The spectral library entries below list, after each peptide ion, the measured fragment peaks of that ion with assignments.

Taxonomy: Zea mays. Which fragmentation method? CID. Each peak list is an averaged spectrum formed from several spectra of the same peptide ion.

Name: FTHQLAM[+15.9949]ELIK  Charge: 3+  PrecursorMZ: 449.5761
185.100 ... 20
245.119 ... 16
260.194 ... 26 "y2+"
277.077 ... 13
288.200 ... 15
300.163 ... 56
305.177 ... 20
369.207 ... 17
376.209 ... 17
386.176 ... 18 "b3+"
387.173 ... 14
391.693 ... 19
402.695 ... 15
413.711 ... 20
417.209 ... 13
428.580 ... 26
441.721 ... 15
460.295 ... 15
468.198 ... 13
474.224 ... 32
477.256 ... 18
478.710 ... 18 "b8-H2O++"
482.263 ... 74
498.249 ... 16
502.319 ... 51 "y4+"
503.313 ... 16
514.232 ... 91 "b4+"
522.256 ... 34
524.308 ... 16
536.588 ... 14
539.160 ... 15
540.784 ... 21 "y9-H2O++"
547.294 ... 16
549.792 ... 16 "y9++"
550.791 ... 18
559.821 ... 18
581.306 ... 25
582.292 ... 15
584.298 ... 14
585.352 ... 39 "y5-CH4SO+"
592.811 ... 27
599.320 ... 33 "a5+"
604.331 ... 14
619.271 ... 16
623.280 ... 18
627.312 ... 27 "b5+"
638.309 ... 15
646.330 ... 14
649.352 ... 63 "y5+"
650.345 ... 19 "y5+ iso1"
657.380 ... 18
658.358 ... 15
668.306 ... 15
686.352 ... 38
698.358 ... 40 "b6+"
720.379 ... 100 "y6+"
724.839 ... 17
726.309 ... 20
749.381 ... 14
764.368 ... 13
783.467 ... 29
784.292 ... 22
897.526 ... 18 "y8-CH4SO+"
961.523 ... 51 "y8+"
How sure: 99%